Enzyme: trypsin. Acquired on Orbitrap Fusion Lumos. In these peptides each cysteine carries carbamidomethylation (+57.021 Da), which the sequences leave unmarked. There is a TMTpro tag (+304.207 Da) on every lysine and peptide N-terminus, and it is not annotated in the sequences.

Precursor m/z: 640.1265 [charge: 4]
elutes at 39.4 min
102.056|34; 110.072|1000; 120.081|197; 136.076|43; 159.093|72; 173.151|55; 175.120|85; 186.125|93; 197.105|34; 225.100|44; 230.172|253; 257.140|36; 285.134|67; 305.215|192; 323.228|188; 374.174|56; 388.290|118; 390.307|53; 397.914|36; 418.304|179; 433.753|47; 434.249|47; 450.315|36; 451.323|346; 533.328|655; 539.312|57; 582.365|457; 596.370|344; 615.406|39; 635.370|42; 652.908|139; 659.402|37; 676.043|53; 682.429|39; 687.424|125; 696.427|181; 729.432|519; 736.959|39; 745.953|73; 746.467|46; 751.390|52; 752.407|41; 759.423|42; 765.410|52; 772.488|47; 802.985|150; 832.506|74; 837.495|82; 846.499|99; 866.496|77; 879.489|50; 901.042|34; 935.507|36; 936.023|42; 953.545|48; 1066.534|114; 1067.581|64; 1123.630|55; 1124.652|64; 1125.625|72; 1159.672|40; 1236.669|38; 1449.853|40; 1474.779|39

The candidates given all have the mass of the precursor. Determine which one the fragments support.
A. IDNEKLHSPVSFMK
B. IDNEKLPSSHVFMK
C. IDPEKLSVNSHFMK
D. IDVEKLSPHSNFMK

Best fit: C

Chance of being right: 0.99
Fragment ions: y1 at 451.32, y2 at 582.37, y3 at 729.43, y4 at 866.50, y4++ at 433.75, y6 at 1067.58, b1 at 418.30, b2 at 533.33, b4 at 759.42, b5++ at 596.37, b6++ at 652.91, b7++ at 696.43, b8++ at 745.95, b9++ at 802.99, b10++ at 846.50, y5-H2O at 935.51, b7-H2O++ at 687.42, b8-H2O++ at 736.96, b10-H2O++ at 837.50, a1 at 390.31, internal SH-CO at 197.11, internal SH at 225.10, internal HF-CO at 257.14, internal HF at 285.13, imm E at 102.06, imm H at 110.07, imm F at 120.08, cleaved tag at 305.22